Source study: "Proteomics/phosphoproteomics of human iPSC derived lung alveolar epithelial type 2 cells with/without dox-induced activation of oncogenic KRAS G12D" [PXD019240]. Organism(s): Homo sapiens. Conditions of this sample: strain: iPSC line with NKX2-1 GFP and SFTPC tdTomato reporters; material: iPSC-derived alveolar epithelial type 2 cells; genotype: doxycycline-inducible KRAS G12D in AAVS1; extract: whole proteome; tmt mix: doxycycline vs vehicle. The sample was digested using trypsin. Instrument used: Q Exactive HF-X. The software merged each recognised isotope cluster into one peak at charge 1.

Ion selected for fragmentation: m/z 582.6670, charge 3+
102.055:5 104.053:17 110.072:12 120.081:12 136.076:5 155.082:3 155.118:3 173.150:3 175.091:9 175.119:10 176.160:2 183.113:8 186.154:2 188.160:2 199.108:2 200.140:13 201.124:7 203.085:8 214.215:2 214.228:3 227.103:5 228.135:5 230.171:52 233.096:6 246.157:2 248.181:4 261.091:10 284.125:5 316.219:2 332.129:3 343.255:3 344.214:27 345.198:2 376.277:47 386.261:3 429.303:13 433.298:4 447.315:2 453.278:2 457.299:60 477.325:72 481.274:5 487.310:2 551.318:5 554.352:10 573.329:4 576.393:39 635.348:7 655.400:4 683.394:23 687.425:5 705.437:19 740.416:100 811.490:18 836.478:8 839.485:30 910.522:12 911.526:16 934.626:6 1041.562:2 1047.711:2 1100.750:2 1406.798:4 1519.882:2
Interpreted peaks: 102.055 (imm(E)); 104.053 (imm(M)); 175.091 (int. AM-CO); 183.113 (int. VT-H2O); 199.108 (int. PE-CO); 201.124 (int. VT); 203.085 (int. AM); 227.103 (int. PE); 228.135 (int. GVA); 230.171 (cleaved tag); 233.096 (int. ME-CO); 261.091 (int. ME); 284.125 (int. PEG); 316.219 (a1); 332.129 (int. AME); 344.214 (b1); 376.277 (y1); 429.303 (a2); 457.299 (b2); 477.325 (y2); 554.352 (b3); 576.393 (y3); 655.400 (a4); 683.394 (b4); 687.425 (y4-H2O); 705.437 (y4); 740.416 (b5); 811.490 (a6); 836.478 (y5); 839.485 (b6); 910.522 (b7); 1041.562 (b8)
Interpretation: (tmt)-NLPEGVAMEVTK(tmt)
Conf.: high
PTMs: a TMT 6/10/11-plex tag on the N-terminus and a TMT 6/10/11-plex tag on K12
Chemical formula: C71[13C]8H134N16[15N]2O23S
Explained intensity: 81%
Protein: Small ribosomal subunit protein uS10m (MRPS10, P82664)
Location: 163-174
Precursor neutral mass: 1744.979 Da